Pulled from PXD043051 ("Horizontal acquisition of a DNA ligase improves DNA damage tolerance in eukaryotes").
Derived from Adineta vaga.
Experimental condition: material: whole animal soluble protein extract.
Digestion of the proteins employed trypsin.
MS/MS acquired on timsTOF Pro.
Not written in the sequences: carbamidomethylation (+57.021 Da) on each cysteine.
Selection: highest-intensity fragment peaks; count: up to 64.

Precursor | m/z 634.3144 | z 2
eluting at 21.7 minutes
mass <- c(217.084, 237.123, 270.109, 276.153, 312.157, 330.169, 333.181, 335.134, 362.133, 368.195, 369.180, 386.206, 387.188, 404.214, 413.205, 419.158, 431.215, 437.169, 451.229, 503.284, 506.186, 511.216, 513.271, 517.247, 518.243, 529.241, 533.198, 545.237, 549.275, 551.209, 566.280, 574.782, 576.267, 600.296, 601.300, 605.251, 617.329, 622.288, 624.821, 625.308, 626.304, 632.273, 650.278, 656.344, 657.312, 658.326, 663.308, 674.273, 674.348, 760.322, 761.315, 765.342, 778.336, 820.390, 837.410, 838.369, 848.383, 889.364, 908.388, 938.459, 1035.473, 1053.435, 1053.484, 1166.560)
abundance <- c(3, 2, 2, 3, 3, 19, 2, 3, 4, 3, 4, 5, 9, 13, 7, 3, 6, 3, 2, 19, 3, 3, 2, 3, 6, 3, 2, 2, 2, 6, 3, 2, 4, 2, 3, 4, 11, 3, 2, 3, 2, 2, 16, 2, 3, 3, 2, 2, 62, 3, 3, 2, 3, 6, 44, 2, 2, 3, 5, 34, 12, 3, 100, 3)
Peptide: TIDTYGNVQEK (confidence 99%)
Modified residues: none
Bonds covered: 9 of 10
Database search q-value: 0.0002
Explained peaks: 276.153 y2+ | 404.214 y3+ | 503.284 y4+ | 617.329 y5+ | 674.348 y6+ | 837.410 y7+ | 938.459 y8+ | 1053.484 y9+ | 1166.560 y10+ | 330.169 b3+ | 431.215 b4+ | 765.342 b7+ | 386.206 y3-H2O+ | 387.188 y3-NH3+ | 600.296 y5-NH3+ | 656.344 y6-H2O+ | 820.390 y7-NH3+ | 1035.473 y9-H2O+ | 518.243 y9-H2O++ | 574.782 y10-H2O++ | 312.157 b3-H2O+ | 413.205 b4-H2O+ | 576.267 b5-H2O+ | 625.308 precursor-H2O++ | 217.084 int(DT) | 335.134 int(YGN) | 437.169 int(DTYG)